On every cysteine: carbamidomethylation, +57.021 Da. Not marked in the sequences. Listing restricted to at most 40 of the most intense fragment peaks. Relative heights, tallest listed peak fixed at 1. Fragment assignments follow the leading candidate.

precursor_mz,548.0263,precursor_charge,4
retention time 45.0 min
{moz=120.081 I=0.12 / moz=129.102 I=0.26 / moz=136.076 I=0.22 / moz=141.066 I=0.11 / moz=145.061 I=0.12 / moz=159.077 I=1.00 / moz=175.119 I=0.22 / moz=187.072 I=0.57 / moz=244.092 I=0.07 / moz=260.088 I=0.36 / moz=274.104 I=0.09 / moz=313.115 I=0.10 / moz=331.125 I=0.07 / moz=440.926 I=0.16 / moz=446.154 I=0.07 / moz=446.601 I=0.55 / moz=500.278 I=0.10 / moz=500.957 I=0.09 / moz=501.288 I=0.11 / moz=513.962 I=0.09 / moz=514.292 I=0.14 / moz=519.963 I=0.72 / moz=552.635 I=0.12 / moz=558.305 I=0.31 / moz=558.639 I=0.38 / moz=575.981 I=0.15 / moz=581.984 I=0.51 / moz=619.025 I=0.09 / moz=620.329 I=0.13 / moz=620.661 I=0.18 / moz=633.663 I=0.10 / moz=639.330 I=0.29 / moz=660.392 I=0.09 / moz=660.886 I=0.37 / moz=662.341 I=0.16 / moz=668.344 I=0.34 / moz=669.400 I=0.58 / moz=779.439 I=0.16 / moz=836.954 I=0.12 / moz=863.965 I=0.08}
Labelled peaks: 136.076: imm(Y) | 145.061: internal-SG | 159.077: a2 | 175.119: y1 | 187.072: b2 | 244.092: internal-GDA | 260.088: internal-SGD | 274.104: b3 | 313.115: b4-H2O | 331.125: b4 | 446.154: b5 | 446.601: y12^3 | 500.957: y13^3 | 501.288: y13^3 iso1 | 519.963: y14^3 | 558.305: y15^3 | 558.639: y15^3 iso1 | 581.984: y16^3 | 620.329: y17^3 | 620.661: y17^3 iso1 | 639.330: y18^3 | 660.392: y12-H2O^2 | 660.886: y12-NH3^2 | 668.344: y19^3 | 669.400: y12^2 | 779.439: y14^2 | 836.954: y15^2 | 863.965: y16-NH3^2
Interpretation: DASGDADGYPALEARAAARRR
Certainty: 90%
Modified residues: none | Calculated monoisotopic mass: 2188.0733 Da | Intensity explained: 83% | Cleavages seen: 9 of 20 | Neutral mass: 2188.076 Da | Residues the ladder does not order: D1-A2, P10-R20

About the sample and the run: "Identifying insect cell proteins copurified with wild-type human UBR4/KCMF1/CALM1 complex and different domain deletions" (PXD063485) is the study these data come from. In terms of species, the sample is from Trichoplusia ni. Conditions of this sample: strain: High Five cells; material: purified recombinant human UBR4/KCMF1/CALM1 complex with copurified insect proteins; extract: HisTrap affinity and size-exclusion purification. The digesting enzyme was Asp-N. Fragmentation: HCD; instrument: Orbitrap Exploris 480.